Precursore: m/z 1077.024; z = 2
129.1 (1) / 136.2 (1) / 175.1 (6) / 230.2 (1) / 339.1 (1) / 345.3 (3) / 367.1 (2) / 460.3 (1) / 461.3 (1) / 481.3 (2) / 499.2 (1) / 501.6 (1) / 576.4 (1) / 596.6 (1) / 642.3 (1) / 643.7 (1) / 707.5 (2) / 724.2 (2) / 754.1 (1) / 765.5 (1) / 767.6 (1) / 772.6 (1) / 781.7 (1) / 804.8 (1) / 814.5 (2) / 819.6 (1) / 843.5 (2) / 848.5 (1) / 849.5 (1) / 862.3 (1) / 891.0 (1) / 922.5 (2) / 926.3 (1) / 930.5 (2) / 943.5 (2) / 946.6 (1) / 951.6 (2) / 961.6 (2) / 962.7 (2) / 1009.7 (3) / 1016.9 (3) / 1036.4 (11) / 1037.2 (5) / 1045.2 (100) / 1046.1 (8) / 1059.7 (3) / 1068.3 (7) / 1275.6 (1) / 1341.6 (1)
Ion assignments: 175.1 is y1+ +R, 345.3 is y3+ +VA, 943.5 is y8+
Likeliest peptide: ASAHGGPENM(+15.99)IEELRAEVAR
Estimated confidence: 0.90
Modified residues: oxidation on M10
Chemical formula: C88H145N29O32S
Calculated mass: 2152.0331 Da
Intensity explained: 5%
Cleavages seen: 3 of 19
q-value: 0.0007

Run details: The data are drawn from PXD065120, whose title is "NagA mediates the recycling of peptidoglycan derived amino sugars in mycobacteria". The biological source of the sample is Mycolicibacterium smegmatis. The sample: material: whole cells; medium: Middlebrook 7H9; time: mid-exponential phase (OD600 0.8); genotype: nagA deletion mutant. Digestion enzyme: trypsin. Instrument | Orbitrap Fusion. MS2 resolution: low (0.5 m/z tolerance).